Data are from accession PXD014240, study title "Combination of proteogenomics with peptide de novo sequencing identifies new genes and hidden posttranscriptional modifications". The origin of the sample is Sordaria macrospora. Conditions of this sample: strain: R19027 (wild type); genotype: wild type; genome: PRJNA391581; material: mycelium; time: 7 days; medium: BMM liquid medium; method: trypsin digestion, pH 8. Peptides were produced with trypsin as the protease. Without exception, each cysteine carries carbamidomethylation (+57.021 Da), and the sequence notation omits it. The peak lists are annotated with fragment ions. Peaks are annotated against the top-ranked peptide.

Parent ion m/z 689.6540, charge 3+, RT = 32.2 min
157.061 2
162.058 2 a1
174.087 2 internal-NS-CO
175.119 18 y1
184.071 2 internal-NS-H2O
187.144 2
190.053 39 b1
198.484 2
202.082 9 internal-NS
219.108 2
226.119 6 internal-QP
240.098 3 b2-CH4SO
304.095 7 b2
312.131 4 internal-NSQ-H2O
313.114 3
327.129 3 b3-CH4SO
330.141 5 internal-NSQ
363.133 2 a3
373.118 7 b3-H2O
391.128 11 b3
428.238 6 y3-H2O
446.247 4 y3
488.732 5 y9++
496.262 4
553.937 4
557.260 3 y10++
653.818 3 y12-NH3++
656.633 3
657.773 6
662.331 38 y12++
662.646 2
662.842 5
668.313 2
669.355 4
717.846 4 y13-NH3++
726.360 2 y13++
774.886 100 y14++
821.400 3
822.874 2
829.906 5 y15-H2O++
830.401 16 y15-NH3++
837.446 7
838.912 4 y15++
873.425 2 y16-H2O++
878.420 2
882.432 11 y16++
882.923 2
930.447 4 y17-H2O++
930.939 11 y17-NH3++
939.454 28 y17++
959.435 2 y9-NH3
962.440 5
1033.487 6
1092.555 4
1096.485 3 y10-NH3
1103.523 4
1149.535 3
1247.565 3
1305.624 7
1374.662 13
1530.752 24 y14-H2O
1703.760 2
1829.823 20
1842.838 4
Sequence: (ac)-M(ox)NSQPQPLHGGGPFDRDR
Conf.: 99%
Next best: none
Modifications: acetylation on the N-terminus and oxidation on M1 | Precursor mass error: +0.7 ppm | Share of listed intensity explained: 76% | From protein: Histone deacetylase interacting domain-containing protein (SMACR_05784, A0A8S8ZG17) | Protein positions: 1-18 | Protein's organism: Sordaria macrospora | Neutral mass: 2065.940 Da | Stretches of unproven order: P7-L8, G10-D15, R16-D17